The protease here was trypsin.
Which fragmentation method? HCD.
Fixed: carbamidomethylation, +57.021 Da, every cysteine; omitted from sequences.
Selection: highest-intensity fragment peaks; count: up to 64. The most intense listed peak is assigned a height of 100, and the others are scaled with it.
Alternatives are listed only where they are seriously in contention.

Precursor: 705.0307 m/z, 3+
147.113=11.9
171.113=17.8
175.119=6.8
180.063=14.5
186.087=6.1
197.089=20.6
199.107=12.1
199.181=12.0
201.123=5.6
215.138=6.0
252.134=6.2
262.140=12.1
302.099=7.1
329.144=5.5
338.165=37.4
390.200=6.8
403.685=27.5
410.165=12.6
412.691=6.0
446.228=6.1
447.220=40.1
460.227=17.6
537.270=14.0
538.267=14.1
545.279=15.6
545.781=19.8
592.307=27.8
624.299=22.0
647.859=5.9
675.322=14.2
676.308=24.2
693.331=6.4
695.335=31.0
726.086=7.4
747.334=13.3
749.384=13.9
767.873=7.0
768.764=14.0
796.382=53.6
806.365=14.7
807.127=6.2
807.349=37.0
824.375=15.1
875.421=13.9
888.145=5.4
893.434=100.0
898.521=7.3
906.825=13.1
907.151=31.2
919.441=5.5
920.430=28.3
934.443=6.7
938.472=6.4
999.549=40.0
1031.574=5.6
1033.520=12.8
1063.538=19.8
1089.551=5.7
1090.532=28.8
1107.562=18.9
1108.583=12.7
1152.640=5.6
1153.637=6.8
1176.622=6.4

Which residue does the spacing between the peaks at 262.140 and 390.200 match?
It works out to 128.060, which fits glutamine (Q) (residue mass 128.059).

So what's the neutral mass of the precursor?
2112.070 Da; that is (m/z − 1.00728) times 3.

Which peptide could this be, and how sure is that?
  QAEQVHMLLGLPTASFQDK - 99%

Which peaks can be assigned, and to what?
147.11 = y1; 171.11 = internal-LG; 199.11 = internal-PT; 262.14 = y2; 329.14 = b3; 338.17 = b6-H2O++; 390.20 = y3; 403.69 = b7-H2O++; 412.69 = b7++; 447.22 = y8++; 460.23 = b8-H2O++; 537.27 = y4; 538.27 = b5-H2O; 545.28 = b10-H2O++; 545.78 = b10-H2O++ 13C; 624.30 = y5; 675.32 = b6-H2O; 676.31 = b6-NH3; 693.33 = b6; 695.34 = y6; 796.38 = y7; 806.37 = b7-H2O; 807.35 = b7-NH3; 824.38 = b7; 875.42 = y8-H2O; 893.43 = y8; 919.44 = b8-H2O; 920.43 = b8-NH3; 1033.52 = b9-NH3; 1063.54 = y10; 1089.55 = b10-H2O; 1090.53 = b10-NH3; 1107.56 = b10; 1176.62 = y11

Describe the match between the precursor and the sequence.
m/z (calc) = 705.0297; error = +1.4 ppm.

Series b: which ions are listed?
b3, b6, b7 and b10.

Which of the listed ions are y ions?
y1, y2, y3, y4, y5, y6, y7, y8, y10 and y11.